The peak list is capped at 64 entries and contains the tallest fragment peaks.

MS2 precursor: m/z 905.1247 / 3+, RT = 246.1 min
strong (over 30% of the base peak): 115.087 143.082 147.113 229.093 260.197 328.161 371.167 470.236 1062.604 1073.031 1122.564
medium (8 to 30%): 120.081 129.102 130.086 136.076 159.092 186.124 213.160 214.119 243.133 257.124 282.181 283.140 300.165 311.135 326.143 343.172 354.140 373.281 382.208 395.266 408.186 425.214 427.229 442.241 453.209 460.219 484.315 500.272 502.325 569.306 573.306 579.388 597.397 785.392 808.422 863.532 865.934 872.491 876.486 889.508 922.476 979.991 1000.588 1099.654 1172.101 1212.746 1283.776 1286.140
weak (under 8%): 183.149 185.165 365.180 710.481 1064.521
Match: [Carbamyl]-VNNVVWDLDRPLEEDC[Carbamidomethyl]TLELLK
Confidence: 99%
Runners-up: none found
Modifications: carbamylation on the N-terminus and carbamidomethylation on C16
Monoisotopic mass: 2712.3429 Da
Precursor mass error: +3.5 ppm
Cleavages seen: 14 of 21
Protein: Threonine--tRNA ligase 1, cytoplasmic (TARS1, P26639)
Peak assignments: 147.113 (y1), 260.197 (y2), 373.281 (y3), 502.325 (y4), 876.486 (y7), 808.422 (y13²⁺), 865.934 (y14²⁺), 922.476 (y15²⁺), 979.991 (y16²⁺), 1073.031 (y17²⁺), 1122.564 (y18²⁺), 1172.101 (y19²⁺), 1286.140 (y21²⁺), 143.082 (b1), 257.124 (b2), 371.167 (b3), 470.236 (b4), 569.306 (b5), 129.102 (y1-H2O), 130.086 (y1-NH3), 484.315 (y4-H2O), 597.397 (y5-H2O), 1064.521 (y17-NH3²⁺), 354.140 (b3-NH3), 453.209 (b4-NH3), 115.087 (a1), 343.172 (a3), 442.241 (a4), 186.124 (int(NV-CO)), 214.119 (int(NV)), 229.093 (int(NN)), 243.133 (int(LE)), 328.161 (int(NNV)), 427.229 (int(NNVV)), 159.092 (imm. W)

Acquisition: Species of origin: Homo sapiens. Experimental condition: material: cell line; strain: KURAMOCHI. The digest was prepared with trypsin. The fragmentation method was HCD.